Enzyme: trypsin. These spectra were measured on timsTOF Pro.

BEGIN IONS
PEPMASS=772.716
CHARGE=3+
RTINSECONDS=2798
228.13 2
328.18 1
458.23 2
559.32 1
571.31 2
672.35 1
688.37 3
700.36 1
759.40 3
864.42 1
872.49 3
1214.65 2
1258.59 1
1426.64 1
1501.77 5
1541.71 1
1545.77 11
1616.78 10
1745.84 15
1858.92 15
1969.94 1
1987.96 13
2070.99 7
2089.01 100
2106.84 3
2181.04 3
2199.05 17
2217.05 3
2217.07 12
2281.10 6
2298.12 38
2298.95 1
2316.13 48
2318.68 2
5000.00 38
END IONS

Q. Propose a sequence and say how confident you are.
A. VQTELEDSAERADLAENQLGK (prob. 0.99)

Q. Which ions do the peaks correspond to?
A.
  228.13 b2
  458.23 b4
  559.32 y5
  571.31 b5
  672.35 y12^2
  688.37 y6
  700.36 b6
  759.40 y7
  864.42 y16-H2O^2
  872.49 y8
  1214.65 y11
  1258.59 b11
  1426.64 b13-H2O
  1501.77 y14
  1616.78 y15
  1745.84 y16
  1858.92 y17
  1969.94 y18-H2O
  1987.96 y18
  2070.99 y19-H2O
  2089.01 y19
  2199.05 y20-H2O
  2217.07 y20
  2316.13 precursor

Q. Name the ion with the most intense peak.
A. Peak m/z 2089.01 -> y19: the last 19 residues (TELEDSAERADLAENQLGK), charge 1+.